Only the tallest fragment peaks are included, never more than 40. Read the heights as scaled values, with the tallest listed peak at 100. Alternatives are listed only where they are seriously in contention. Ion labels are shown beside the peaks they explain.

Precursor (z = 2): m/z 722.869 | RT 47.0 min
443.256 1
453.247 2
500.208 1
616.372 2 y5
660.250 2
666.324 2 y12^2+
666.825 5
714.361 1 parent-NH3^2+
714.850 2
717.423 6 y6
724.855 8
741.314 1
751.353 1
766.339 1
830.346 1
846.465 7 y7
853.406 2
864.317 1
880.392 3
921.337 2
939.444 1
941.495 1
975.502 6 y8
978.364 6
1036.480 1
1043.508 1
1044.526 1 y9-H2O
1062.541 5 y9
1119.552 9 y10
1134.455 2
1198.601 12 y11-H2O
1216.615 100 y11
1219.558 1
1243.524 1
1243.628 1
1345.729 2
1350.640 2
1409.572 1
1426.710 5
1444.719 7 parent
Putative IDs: {"LDPGSEETQTLVR": 0.99}
Modified residues: none
Elemental formula: C60H101N17O24
Cleavages seen: 8 of 12
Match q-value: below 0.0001
Source protein: Elongation factor 1-gamma (EEF1G, P26641)
Position in protein: 402-414
Taxon: Homo sapiens
Precursor neutral mass: 1443.723 Da

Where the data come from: Organism of origin: Homo sapiens. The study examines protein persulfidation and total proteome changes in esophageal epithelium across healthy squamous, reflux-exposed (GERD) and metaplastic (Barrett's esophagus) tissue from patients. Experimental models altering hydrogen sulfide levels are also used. Conditions of this sample: material: esophageal biopsy. The proteins were cleaved with trypsin. Data were collected on timsTOF Pro 2.